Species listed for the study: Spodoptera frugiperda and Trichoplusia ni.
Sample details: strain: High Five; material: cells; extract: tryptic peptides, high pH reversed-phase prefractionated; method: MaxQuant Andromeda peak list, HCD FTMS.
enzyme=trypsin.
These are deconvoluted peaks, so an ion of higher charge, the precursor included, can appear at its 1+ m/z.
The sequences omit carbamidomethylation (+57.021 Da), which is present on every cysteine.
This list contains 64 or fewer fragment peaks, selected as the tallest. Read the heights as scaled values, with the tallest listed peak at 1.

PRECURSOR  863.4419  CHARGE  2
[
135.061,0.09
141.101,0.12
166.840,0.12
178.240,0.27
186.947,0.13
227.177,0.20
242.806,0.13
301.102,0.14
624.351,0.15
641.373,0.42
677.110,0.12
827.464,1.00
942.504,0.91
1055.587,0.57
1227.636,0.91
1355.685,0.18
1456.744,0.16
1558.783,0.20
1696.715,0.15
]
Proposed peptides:
  APTTQGDLN(deam)SVPNAAIR, probability 90%
Modified residues: deamidation on N9; Formula: C72H120N22O27; Theoretical neutral mass: 1724.8693 Da; Precursor mass error: -0.0 ppm; Protein: Collagen alpha-1(IV) chain (LOC113501211, A0A7E5WD26); Organism: Trichoplusia ni; Order taken from the database: A1-T3, G6-D7, N9-V11, P12-R17
Peaks accounted for: {"y6": 641.37, "y9": 942.50, "y10": 1055.59, "y12": 1227.64, "y13": 1355.69, "y14": 1456.74, "y6-NH3": 624.35, "a2": 141.10}